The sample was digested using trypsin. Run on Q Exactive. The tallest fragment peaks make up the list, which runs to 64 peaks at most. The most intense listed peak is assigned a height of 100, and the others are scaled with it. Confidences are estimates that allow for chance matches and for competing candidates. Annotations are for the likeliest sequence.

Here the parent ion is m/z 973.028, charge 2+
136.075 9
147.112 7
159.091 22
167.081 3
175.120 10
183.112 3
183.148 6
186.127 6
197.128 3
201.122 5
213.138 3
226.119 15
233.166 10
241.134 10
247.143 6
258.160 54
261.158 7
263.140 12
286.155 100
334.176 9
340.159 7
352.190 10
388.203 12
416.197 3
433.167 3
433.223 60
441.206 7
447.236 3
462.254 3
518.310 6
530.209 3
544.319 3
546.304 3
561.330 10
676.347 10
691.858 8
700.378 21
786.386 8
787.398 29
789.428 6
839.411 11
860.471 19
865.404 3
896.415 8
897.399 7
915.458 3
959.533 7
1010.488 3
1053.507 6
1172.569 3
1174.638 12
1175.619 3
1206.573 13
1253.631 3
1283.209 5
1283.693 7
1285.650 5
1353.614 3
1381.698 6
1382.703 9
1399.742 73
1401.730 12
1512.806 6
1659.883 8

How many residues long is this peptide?
It contains 17 residues.

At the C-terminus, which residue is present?
Lysine, written K.

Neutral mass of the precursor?
Applying (m/z − 1.00728) × 2 yields 1944.041 Da.

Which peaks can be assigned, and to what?
147.112: y(1) +K, 462.254: y(4) +DTV, 561.330: y(5) +V, 676.347: y(6) +D, 789.428: y(7) +L, 860.471: y(8) +A, 959.533: y(9) +V, 1174.638: y(11) +NT, 1399.742: y(13) +PQ, 700.378: y(13)(2+), 1512.806: y(14) +L, 1659.883: y(15) +F, 286.155: b(2) +WV, 433.223: b(3) +F, 546.304: b(4) +L, 1285.650: y(12)-17, 1382.703: y(13)-17, 691.858: y(13)-17(2+), 258.160: a(2), 518.310: a(4), 183.112: internal TV-18, 201.122: internal TV, 226.119: internal PQ, 233.166: internal FL-28, 247.143: internal VF, 261.158: internal FL, 340.159: internal PQN, 441.206: internal PQNT, 159.091: Imm-W

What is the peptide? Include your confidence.
- WVFLPQNTVALDVDTVK (near certain)

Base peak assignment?
m/z 286.155: b(2), the first 2 residues (WV), charge 1+.

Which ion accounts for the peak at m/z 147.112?
m/z: 147.112 | Ion: y(1) | Description: the last residue (K), charge 1+

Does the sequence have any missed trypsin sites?
Missed sites: 0.